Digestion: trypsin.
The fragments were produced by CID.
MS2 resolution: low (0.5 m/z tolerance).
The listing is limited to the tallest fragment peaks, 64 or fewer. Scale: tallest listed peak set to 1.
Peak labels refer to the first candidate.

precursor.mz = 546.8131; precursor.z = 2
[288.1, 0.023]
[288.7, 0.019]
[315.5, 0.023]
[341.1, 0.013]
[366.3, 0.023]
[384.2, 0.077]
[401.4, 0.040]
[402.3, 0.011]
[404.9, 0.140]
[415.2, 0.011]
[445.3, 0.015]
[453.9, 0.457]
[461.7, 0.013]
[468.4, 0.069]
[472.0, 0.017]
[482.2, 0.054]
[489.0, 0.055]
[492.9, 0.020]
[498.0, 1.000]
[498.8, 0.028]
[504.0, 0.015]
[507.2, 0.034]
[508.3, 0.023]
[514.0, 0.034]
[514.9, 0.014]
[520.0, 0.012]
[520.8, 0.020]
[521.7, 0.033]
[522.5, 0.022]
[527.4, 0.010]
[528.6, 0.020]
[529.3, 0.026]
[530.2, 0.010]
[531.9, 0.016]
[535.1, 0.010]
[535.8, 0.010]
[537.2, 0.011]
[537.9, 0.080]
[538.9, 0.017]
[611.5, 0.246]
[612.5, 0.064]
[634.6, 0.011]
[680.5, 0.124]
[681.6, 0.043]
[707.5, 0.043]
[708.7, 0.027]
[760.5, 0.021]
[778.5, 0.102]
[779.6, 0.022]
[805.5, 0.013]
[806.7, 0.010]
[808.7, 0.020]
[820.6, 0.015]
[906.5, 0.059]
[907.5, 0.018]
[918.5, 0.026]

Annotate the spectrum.
401.4,y3+ +LIR
611.5,y5+ +PL
778.5,y6+ +S(+79.97)
906.5,y7+ +K
453.9,y7++
482.2,b4+
918.5,b8+
680.5,y6-H3PO4+
760.5,y6-H2O+
808.7,y7-H3PO4+
404.9,y7-H3PO4++
384.2,b4-H3PO4+
707.5,b7-H3PO4+
820.6,b8-H3PO4+
498.0,precursor-H3PO4++
537.9,precursor-H2O++
402.3,y3+ isotope
612.5,y5+ isotope
681.6,y6-H3PO4+ isotope
779.6,y6+ isotope

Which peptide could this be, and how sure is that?
SVKS(+79.97)PLLIR
Reliability: 0.99
Runners-up: -

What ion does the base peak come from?
m/z: 498.0 | Ion: precursor-H3PO4++ | Description: the whole peptide after loss of phosphoric acid

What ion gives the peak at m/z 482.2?
The signal at m/z 482.2 corresponds to b4+, namely the first 4 residues (SVKS), charge 1+.

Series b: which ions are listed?
b4 and b8.

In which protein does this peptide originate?
Titin (Ttn, A2ASS6), residues 319 to 327.